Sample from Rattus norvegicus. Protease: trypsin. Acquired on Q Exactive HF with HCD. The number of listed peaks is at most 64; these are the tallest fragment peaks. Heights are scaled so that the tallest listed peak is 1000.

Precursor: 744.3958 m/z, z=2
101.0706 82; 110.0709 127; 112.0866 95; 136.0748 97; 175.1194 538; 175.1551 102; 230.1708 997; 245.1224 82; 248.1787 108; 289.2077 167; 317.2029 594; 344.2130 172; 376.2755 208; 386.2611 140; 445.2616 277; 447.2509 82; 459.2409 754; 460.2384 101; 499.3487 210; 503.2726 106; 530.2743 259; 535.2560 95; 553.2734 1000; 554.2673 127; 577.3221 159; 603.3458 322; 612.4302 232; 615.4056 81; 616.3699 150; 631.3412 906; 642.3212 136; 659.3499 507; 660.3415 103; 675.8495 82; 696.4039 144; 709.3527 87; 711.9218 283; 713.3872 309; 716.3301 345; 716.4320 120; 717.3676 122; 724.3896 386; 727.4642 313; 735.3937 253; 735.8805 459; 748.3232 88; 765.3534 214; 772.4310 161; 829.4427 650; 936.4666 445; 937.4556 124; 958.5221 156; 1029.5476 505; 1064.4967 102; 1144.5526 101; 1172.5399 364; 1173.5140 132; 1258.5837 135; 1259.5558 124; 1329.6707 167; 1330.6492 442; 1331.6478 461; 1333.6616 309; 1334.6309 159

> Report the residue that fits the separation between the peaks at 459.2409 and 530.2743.
Gap: 71.0334 | Match: alanine (A) | Residue mass: 71.0371

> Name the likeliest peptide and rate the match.
  [TMT6plex]-NDAWLPSQATR, 99%

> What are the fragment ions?
* 101.07 = immonium Q
* 112.09 = immonium R-NH3
* 175.12 = y1
* 230.17 = intact tag
* 344.21 = b1
* 459.24 = b2
* 530.27 = b3
* 642.32 = y6-NH3
* 659.35 = y6
* 735.39 = parent-H2O++
* 735.88 = parent-NH3++
* 772.43 = y7
* 829.44 = b5
* 958.52 = y8
* 1029.55 = y9